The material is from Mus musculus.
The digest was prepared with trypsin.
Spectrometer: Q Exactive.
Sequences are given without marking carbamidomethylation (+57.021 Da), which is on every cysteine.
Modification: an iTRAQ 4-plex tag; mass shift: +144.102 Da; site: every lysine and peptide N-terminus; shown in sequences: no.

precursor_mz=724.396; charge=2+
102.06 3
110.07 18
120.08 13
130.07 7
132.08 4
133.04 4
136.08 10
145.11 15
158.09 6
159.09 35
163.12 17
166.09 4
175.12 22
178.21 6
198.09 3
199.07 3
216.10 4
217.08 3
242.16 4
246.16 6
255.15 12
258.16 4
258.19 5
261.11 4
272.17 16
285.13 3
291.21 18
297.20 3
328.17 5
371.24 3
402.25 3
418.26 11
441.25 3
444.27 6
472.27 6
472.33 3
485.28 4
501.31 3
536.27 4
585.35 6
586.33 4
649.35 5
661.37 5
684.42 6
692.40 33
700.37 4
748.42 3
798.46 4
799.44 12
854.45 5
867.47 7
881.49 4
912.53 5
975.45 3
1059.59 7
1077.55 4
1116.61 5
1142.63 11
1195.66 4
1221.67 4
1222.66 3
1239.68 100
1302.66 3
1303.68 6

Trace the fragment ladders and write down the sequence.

Precursor (2+) at m/z 724.396: neutral mass 1446.777 Da.

Start at 19.018 (water plus a proton) and follow the y series from the C-terminus:
y1 175.12: +156.10 = R
y2 272.17: +97.05 = P
y3 371.24: +99.07 = V
y4 485.28: +114.04 = N
y5 586.33: +101.05 = T
y6 700.37: +114.04 = N
y7 799.44: +99.07 = V
y8 912.53: +113.09 = L/I
y9 1059.59: +147.06 = F
The last y ion falls 388.19 short of MH+, which corresponds to a gap (could be M(+15.99) + P, after taking off the terminal +144.10, in either order)

b ions, from the N-terminus, starting at a proton (1.007):
b1 242.16: +241.15 = P with the terminal +144.10
b3 536.27: +294.11 = a gap (could be F + M(+15.99), or M + Y, in either order)
b4 649.35: +113.08 = L/I
b5 748.42: +99.07 = V
b(n) 1077.55: +329.13 = a gap, not read here
From the last b ion to the whole peptide (MH+, less water): 352.22 = a gap, not read here

Across the two ladders, b 242.16 to the complement of y 1059.59: 147.04 = M(+15.99)

The matched sequence, PM[+15.9949]FIVNTNVPR, has a theoretical mass of 1446.778 Da. Telling L from I takes more than these masses.

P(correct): 0.99
Fragment matches: 120.08 [immonium F] | 145.11 [intact tag] | 158.09 [y1-NH3+] | 175.12 [y1+] | 242.16 [b1+] | 255.15 [y2-NH3+] | 272.17 [y2+] | 371.24 [y3+] | 472.27 [b3-CH4SO+] | 485.28 [y4+] | 536.27 [b3+] | 585.35 [b4-CH4SO+] | 586.33 [y5+] | 649.35 [b4+] | 684.42 [b5-CH4SO+] | 692.40 [prec-CH4SO++] | 700.37 [y6+] | 748.42 [b5+] | 798.46 [b6-CH4SO+] | 799.44 [y7+] | 912.53 [y8+] | 1059.59 [y9+] | 1077.55 [b8+] | 1142.63 [y10-CH4SO+]